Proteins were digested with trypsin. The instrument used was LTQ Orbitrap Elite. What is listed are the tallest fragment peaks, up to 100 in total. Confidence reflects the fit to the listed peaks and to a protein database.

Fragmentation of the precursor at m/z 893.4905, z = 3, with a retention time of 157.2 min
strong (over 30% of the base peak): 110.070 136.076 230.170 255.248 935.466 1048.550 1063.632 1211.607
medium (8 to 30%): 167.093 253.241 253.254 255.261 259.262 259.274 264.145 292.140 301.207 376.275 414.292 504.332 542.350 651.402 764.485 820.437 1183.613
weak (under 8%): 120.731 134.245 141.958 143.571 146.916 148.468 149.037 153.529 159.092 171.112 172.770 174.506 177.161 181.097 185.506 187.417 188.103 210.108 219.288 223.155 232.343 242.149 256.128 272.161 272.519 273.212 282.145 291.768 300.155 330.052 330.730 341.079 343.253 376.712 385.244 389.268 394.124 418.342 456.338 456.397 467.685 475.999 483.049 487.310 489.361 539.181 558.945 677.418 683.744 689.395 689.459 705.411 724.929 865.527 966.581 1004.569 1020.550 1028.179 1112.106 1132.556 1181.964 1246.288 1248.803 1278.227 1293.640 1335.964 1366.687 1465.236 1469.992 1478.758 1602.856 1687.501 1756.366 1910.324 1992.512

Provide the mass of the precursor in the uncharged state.
A neutral mass of 2677.450 Da follows from (m/z − 1.00728) × 3.

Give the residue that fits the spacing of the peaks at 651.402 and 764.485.
The difference is 113.083, which corresponds to leucine or isoleucine (L/I), residue mass 113.084.

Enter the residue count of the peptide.
19 residues long.

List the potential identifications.
[+229.1629]-ALQYDDLYPGHIPTTLFQK[+229.1629]
Confidence: very strong

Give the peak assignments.
- 376.275: y1
- 504.332: y2
- 651.402: y3
- 764.485: y4
- 865.527: y5
- 966.581: y6
- 1063.632: y7
- 301.207: b1
- 414.292: b2
- 542.350: b3
- 705.411: b4
- 820.437: b5
- 935.466: b6
- 1048.550: b7
- 1211.607: b8
- 487.310: y2-NH3
- 273.212: a1
- 677.418: a4
- 1020.550: a7
- 1183.613: a8
- 242.149: int LQ
- 282.145: int PTT-H2O
- 292.140: int PGH
- 300.155: int PTT
- 394.124: int YDD
- 110.070: imm(H)
- 136.076: imm(Y)
- 230.170: tag ion

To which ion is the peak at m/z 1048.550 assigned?
Peak at m/z 1048.550, assigned b7: the first 7 residues (ALQYDDL), charge 1+.

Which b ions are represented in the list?
b1, b2, b3, b4, b5, b6, b7 and b8.

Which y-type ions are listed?
y1, y2, y3, y4, y5, y6 and y7.

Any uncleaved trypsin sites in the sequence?
No missed sites.